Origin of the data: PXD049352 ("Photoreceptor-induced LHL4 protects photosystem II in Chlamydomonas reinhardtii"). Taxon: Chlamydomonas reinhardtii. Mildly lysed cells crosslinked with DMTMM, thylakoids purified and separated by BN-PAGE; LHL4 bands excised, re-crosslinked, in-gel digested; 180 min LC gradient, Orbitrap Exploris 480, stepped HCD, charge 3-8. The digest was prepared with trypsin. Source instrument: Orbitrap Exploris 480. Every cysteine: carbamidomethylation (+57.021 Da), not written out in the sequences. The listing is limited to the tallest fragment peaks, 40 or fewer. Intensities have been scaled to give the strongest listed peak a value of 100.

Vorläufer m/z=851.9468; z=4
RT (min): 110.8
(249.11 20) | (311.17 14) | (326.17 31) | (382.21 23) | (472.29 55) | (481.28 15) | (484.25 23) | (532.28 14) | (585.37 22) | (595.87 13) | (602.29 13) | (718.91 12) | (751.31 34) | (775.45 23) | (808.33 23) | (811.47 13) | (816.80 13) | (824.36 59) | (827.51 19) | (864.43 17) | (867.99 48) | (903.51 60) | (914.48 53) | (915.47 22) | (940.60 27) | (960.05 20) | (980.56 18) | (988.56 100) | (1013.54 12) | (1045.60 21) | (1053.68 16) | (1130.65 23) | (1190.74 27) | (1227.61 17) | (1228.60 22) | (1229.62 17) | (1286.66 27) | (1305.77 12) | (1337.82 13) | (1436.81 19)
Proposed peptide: VNPIDFENSEGNLGLANALMDHLINKLPISR - confident
Mods: none
Chemical formula: C149H242N42O47S
Theoretical neutral mass: 3403.7558 Da
Mass error: +0.7 ppm
Intensity explained: 54%
Bonds covered: 15 of 30
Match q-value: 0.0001
Residues whose order the peaks leave open: V1-P3, I4-E10, G11-L13, N17-A18, N25-K26, P28-R31
Identified fragments: 311.17 = b3; 326.17 = internal PID; 472.29 = y4; 585.37 = y5; 595.87 = y10 2+; 602.29 = internal PIDFE; 718.91 = y12 2+; 775.45 = y13 2+; 827.51 = y7; 867.99 = y15 2+; 903.51 = y16 2+; 940.60 = y8; 960.05 = y17 2+; 988.56 = y18 2+; 1053.68 = y9; 1130.65 = y21 2+; 1190.74 = y10; 1305.77 = y11; 1436.81 = y12